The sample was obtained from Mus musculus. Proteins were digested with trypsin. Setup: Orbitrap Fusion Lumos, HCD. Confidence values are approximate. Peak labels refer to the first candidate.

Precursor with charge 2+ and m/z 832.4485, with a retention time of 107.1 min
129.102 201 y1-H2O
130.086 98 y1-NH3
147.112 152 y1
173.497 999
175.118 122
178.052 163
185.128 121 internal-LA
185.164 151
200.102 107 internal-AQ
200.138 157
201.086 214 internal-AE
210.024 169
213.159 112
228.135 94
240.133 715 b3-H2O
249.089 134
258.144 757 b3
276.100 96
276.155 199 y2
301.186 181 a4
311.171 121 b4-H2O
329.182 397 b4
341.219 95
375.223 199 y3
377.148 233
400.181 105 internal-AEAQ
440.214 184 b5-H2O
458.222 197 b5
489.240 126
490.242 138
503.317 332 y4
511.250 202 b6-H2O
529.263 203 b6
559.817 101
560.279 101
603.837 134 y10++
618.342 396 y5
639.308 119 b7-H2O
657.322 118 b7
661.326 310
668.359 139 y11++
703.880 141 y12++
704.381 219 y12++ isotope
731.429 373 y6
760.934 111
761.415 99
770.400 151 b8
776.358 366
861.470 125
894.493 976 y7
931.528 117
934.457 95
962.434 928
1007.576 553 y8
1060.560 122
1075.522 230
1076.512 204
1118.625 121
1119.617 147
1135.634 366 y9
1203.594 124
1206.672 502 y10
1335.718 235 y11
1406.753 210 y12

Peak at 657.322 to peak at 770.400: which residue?
gap=113.078; residue=leucine or isoleucine (L/I); residue mass=113.084

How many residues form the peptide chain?
Length: 15 residues.

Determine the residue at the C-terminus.
Lysine (K)

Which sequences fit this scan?
1. GSLAEAQIYLDKVEK	very strong

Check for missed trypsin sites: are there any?
The enzyme failed to cut after K12, giving a count of 1.

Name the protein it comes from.
Antiviral innate immune response effector IFIT1 (Ifit1, Q64282), residues 106 to 120.

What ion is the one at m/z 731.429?
What appears at m/z 731.429 is y6, namely the last 6 residues (LDKVEK), charge 1+.

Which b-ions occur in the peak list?
b3, b4, b5, b6, b7 and b8.